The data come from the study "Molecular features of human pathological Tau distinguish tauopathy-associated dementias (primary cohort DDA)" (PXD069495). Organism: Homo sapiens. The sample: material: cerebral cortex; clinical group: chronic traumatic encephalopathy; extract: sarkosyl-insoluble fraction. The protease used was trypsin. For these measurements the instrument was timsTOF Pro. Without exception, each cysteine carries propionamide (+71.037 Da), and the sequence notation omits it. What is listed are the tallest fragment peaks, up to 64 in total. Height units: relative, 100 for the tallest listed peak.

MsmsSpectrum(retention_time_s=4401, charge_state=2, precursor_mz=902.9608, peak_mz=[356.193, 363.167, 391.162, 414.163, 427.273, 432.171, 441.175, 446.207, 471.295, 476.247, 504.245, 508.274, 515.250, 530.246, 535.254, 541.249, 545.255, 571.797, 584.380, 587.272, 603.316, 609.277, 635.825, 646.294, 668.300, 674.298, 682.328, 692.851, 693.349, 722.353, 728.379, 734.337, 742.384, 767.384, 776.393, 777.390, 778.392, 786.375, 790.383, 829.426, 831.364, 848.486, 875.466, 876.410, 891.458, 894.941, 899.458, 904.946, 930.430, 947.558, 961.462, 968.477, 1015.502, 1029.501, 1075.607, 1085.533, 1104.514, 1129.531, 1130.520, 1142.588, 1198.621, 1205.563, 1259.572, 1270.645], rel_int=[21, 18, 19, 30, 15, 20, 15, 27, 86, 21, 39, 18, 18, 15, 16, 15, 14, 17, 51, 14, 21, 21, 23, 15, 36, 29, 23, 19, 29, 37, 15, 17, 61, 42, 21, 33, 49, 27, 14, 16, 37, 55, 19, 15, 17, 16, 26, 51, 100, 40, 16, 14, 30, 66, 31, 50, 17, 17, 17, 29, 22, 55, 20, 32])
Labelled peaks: 356.193 internal-LQN; 441.175 b4; 515.250 b9^2; 535.254 y5; 571.797 b10^2; 635.825 b11^2; 646.294 y6-17; 668.300 b6; 692.851 b12^2; 693.349 b12^2 iso1; 742.384 b13^2; 776.393 y7; 831.364 b7; 875.466 y8; 930.430 b8; 1029.501 b9; 1142.588 b10; 1270.645 b11
Call: SHSEVQYVVLQNVATM [99%]
Elemental formula: C78H125N21O26S
Calculated monoisotopic mass: 1803.8825 Da
Backbone bonds with an ion: 9 of 15
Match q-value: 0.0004
Precursor neutral mass: 1803.907 Da
Order not fixed by the main ion series: S1-E4, V5-Q6, A14-M16